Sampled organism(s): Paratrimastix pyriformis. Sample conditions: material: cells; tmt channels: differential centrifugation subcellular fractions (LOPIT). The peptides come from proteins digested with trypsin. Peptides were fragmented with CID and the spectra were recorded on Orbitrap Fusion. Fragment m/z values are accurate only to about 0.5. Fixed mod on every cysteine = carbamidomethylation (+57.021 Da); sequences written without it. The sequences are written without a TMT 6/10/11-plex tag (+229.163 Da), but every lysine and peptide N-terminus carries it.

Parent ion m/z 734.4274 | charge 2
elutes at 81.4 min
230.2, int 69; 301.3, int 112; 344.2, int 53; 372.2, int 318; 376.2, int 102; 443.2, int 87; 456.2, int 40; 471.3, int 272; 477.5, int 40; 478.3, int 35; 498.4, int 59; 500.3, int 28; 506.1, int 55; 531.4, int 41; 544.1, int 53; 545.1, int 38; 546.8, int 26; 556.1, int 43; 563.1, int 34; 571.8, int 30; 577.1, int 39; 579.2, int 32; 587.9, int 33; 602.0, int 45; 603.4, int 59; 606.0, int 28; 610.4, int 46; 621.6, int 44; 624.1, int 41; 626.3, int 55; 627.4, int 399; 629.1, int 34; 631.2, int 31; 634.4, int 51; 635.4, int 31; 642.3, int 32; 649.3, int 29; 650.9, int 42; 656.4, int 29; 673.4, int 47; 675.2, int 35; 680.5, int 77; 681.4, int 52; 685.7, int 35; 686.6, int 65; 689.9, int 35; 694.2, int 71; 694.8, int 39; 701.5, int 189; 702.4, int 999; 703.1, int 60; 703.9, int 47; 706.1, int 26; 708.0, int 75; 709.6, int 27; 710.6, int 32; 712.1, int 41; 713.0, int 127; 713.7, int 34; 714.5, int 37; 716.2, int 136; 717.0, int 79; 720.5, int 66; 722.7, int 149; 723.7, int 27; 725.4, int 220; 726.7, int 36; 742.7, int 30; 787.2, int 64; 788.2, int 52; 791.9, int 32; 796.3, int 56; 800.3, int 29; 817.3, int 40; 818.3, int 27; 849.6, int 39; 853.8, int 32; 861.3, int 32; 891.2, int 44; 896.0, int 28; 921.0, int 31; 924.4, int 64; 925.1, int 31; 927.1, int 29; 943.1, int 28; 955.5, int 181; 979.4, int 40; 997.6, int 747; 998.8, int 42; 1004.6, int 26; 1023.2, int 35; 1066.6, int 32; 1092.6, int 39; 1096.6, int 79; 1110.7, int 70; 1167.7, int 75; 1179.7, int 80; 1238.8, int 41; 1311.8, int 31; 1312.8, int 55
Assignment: AAVPLGGEAAINR [almost certain, 99%]
Elemental formula: C61[13C]4H111N18[15N]O19
Calculated mass: 1466.8408 Da
Precursor mass error: -0.4 ppm
Explained intensity: 29%
Cleavages seen: 6 of 12
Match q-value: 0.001
Protein's organism: Paratrimastix pyriformis
Neutral mass: 1466.840 Da
Marked peaks:
301.3,b1
344.2,a2
372.2,b2
443.2,a3
471.3,b3
673.4,y6
720.5,b6-H2O
725.4,precursor-H2O²⁺
997.6,y10
998.8,y10 iso1
1066.6,b10
1096.6,y11
1167.7,y12
1179.7,b11